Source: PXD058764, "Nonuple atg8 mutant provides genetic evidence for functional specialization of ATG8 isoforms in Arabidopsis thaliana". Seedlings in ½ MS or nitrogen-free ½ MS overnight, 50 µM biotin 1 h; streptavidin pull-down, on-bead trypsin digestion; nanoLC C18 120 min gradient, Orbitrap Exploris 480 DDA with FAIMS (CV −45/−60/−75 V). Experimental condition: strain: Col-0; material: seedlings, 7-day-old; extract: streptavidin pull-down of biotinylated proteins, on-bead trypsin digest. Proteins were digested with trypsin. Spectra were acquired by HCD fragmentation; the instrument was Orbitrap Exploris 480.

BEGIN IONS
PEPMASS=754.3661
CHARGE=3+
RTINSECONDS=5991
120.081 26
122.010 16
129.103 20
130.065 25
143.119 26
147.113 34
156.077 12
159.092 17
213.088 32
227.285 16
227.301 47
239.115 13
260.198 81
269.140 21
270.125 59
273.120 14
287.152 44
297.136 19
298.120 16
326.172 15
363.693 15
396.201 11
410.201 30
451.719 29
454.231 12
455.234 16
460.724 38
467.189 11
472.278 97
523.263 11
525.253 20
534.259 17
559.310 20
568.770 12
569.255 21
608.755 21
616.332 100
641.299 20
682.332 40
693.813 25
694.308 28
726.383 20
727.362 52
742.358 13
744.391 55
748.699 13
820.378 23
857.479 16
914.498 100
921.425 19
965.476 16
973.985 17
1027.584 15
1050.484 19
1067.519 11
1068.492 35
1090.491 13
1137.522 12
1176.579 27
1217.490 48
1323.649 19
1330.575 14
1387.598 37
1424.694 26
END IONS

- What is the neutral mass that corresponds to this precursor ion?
  That works out to 2260.076 Da: (m/z − 1.00728) × 3.

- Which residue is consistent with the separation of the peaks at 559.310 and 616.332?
  The residue matching the gap of 57.022 is glycine (G), residue mass 57.021.

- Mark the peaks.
  147.113 y(1); 260.198 y(2); 472.278 y(4); 559.310 y(5); 616.332 y(6); 744.391 y(7); 857.479 y(8); 914.498 y(9); 1027.584 y(10); 1176.579 y(11); 1323.649 y(12); 1424.694 y(13); 973.985 y(18) 2+; 129.103 y(1)-H2O; 726.383 y(7)-H2O; 727.362 y(7)-NH3; 363.693 y(7)-H2O 2+; 965.476 y(18)-NH3 2+; 297.136 b(2)-H2O; 298.120 b(2)-NH3; 682.332 b(6)-H2O; 820.378 b(7)-NH3; 410.201 b(7)-H2O 2+; 921.425 b(8)-NH3; 460.724 b(8)-H2O 2+; 1067.519 b(9)-H2O; 1068.492 b(9)-NH3; 534.259 b(9)-H2O 2+; 1217.490 b(10)-NH3; 608.755 b(10)-H2O 2+; 1330.575 b(11)-NH3; 1387.598 b(12)-NH3; 693.813 b(12)-H2O 2+; 694.308 b(12)-NH3 2+; 287.152 a(2); 748.699 precursor-NH3 3+; 213.088 internal PD; 239.115 internal HT; 273.120 internal GSQ; 326.172 internal PDL; 120.081 imm F; 159.092 imm W

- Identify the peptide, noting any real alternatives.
  QWGSQLHTFC[Methylthio]IGLQGSPDLK [almost certain, 99%]

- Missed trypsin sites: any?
  It has none.

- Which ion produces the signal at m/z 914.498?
  m/z: 914.498 | Ion: y(9) | Description: the last 9 residues (GLQGSPDLK), charge 1+

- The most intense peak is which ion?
  That's y(6) at m/z 616.332, in other words the last 6 residues (GSPDLK), charge 1+.

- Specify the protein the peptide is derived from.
  Asparagine synthetase [glutamine-hydrolyzing] 2 (ASN2, Q9LV77), residues 257 to 276; it is shared, with other genes numbering 1.